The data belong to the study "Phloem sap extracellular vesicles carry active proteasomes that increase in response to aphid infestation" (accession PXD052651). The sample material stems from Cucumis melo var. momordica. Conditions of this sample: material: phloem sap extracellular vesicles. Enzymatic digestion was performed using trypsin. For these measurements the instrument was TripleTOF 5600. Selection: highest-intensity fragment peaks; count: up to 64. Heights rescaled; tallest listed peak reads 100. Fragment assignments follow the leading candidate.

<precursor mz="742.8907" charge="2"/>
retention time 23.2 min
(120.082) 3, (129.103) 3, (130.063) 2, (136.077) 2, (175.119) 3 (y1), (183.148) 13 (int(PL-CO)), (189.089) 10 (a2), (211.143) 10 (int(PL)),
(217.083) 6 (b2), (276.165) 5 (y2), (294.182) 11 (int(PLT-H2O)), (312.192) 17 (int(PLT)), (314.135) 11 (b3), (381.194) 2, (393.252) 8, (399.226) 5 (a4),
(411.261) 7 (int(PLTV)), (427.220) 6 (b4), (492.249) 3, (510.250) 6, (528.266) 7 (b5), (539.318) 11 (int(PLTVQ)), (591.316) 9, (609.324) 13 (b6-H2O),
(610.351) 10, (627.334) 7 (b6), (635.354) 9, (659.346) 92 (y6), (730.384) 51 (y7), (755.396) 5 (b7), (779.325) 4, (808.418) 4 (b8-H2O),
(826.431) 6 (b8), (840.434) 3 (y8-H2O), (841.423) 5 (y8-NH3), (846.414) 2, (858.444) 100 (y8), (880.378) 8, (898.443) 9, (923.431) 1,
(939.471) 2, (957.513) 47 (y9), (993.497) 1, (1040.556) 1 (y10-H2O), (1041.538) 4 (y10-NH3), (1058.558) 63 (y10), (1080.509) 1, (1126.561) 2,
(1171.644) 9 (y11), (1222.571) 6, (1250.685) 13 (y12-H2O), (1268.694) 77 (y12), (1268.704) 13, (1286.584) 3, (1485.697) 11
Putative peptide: SEPLTVQAPGTQTR, probability 0.99
PTMs: none | Formula: C62H105N19O23 | Share of listed intensity explained: 84% | Bond coverage: 9 of 13 | Neutral mass: 1483.767 Da | Order not shown by the fragments: S1-E2, P9-Q12